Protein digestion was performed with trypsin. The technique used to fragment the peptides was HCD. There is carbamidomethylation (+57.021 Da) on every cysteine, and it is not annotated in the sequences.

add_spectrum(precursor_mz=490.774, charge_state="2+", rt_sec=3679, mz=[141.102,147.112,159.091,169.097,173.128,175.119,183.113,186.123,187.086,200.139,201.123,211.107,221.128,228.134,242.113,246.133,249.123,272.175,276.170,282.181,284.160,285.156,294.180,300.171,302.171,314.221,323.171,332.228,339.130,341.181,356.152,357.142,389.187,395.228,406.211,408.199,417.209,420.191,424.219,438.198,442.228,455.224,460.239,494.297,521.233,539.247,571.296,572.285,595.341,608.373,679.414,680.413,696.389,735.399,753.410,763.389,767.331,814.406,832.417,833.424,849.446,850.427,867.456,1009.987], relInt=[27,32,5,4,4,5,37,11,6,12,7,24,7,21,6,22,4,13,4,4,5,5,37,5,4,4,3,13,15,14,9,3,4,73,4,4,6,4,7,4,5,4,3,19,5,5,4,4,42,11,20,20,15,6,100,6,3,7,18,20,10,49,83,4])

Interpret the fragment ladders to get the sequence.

The precursor is at m/z 490.774, its charge is 2+, and its neutral mass is 979.533 Da.

y ions: C-terminus first, starting mass water plus a proton (19.018):
y1 147.112: +128.094 = K
y2 294.180: +147.068 = F
y3 395.228: +101.048 = T
y4 494.297: +99.069 = V
y5 595.341: +101.044 = T
y6 696.389: +101.048 = T
y7 753.410: +57.021 = G
y8 867.456: +114.046 = N
What remains between the final y ion and the whole peptide (MH+)? 113.08 = L/I

Series: b; read from: N-terminus; start: a proton (1.007):
b2 228.134: +227.127 = tentatively A + R, or L/I + N, or Q + V, order unknown
b3 285.156: +57.022 = G

The peptide assignment is INGTTVTFK, for which the calculated mass is 979.534 Da. Caveat: nothing in these steps tells L from I.

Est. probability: 0.99
Assignments: [(147.112, "y1"), (173.128, "int(TV-CO)"), (183.113, "int(TV-H2O)"), (200.139, "a2"), (201.123, "int(TV)"), (211.107, "b2-NH3"), (221.128, "int(TF-CO)"), (228.134, "b2"), (249.123, "int(TF)"), (276.170, "y2-H2O"), (284.160, "int(TTV-H2O)"), (285.156, "b3"), (294.180, "y2"), (302.171, "int(TTV)"), (395.228, "y3"), (494.297, "y4"), (595.341, "y5"), (696.389, "y6"), (735.399, "y7-H2O"), (753.410, "y7"), (849.446, "y8-H2O"), (850.427, "y8-NH3"), (867.456, "y8")]